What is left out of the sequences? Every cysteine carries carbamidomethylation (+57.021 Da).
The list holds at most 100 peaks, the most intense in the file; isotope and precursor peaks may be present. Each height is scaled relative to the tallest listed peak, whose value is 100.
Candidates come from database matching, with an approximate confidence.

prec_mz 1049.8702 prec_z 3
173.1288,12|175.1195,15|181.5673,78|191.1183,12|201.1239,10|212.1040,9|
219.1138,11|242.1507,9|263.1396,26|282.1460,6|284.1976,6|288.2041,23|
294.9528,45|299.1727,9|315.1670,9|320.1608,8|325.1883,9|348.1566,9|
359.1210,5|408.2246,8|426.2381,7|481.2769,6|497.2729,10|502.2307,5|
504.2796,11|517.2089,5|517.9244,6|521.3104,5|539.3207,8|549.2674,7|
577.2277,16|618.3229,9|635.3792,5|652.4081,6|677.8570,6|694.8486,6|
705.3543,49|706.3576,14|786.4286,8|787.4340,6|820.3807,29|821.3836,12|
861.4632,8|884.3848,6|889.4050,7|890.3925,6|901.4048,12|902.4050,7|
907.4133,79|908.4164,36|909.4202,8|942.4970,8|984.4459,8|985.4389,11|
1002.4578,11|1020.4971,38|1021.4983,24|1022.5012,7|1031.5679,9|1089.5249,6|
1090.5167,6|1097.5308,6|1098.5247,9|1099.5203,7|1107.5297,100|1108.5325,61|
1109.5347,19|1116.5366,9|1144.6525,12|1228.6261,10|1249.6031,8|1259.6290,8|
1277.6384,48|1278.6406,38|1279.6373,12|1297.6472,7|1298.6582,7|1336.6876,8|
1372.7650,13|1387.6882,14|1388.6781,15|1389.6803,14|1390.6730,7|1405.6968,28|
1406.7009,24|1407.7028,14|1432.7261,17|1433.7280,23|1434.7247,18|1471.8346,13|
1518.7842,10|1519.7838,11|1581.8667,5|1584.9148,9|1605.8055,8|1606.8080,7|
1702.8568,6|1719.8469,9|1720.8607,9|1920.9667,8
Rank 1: FAENDPNLTLLSINSLQK(+42.01)SLSDSNSELR [very high, 99%]
PTMs: acetylation on K18 | Formula: C134H219N37O50 | Calculated monoisotopic mass: 3146.5732 Da | Cleavages seen: 20 of 27 | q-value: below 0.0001 | Taxon: Saccharomyces cerevisiae | Measured neutral mass: 3146.589 Da | Stretches of unproven order: F1-A2, N4-D5, P6-L8, S12-I13, S25-E26
Annotation:
1107.5297: y10
907.4133: y8
1108.5325: y10 isotope
705.3543: y6
1277.6384: y11
1020.4971: y9
1278.6406: y11 isotope
908.4164: y8 isotope
820.3807: y7
1405.6968: y12
1406.7009: y12 isotope
1021.4983: y9 isotope
288.2041: y2
1109.5347: y10 2nd isotope
577.2277: b5
175.1195: y1
1388.6781: y12-NH3
1389.6803: y12-NH3 isotope
1387.6882: y12-H2O
706.3576: y6 isotope
1407.7028: y12 2nd isotope
901.4048: b8
821.3836: y7 isotope
191.1183: a2
1279.6373: y11 2nd isotope
173.1288: internal LS-CO
1002.4578: b9
1519.7838: y13 isotope
219.1138: b2
504.2796: y4
201.1239: internal LS
1228.6261: b11
1518.7842: y13
315.1670: internal SIN
1719.8469: y15
212.1040: internal PN
618.3229: y5
325.1883: internal PNL
242.1507: internal LQ
348.1566: b3
1720.8607: y15 isotope
299.1727: internal QK(+42.01)
984.4459: b9-H2O
539.3207: internal PNLTL
1605.8055: y14
909.4202: y8 2nd isotope
320.1608: a3
1259.6290: y11-H2O
1022.5012: y9 2nd isotope
426.2381: internal PNLT
1606.8080: y14 isotope
1390.6730: y12-NH3 2nd isotope
1297.6472: b12-H2O
902.4050: b8 isotope
1298.6582: b12-H2O isotope
889.4050: y8-H2O
890.3925: y8-NH3
1089.5249: y10-H2O
1097.5308: b10-H2O
652.4081: internal PNLTLL
884.3848: b8-NH3
359.1210: internal END

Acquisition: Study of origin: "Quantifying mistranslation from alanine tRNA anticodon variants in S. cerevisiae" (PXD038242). Sample source (organism): Saccharomyces cerevisiae. The sample: material: cells; medium: medium lacking leucine and uracil. Proteins were cut into peptides with trypsin. Instrument = Orbitrap Eclipse; fragmentation = HCD.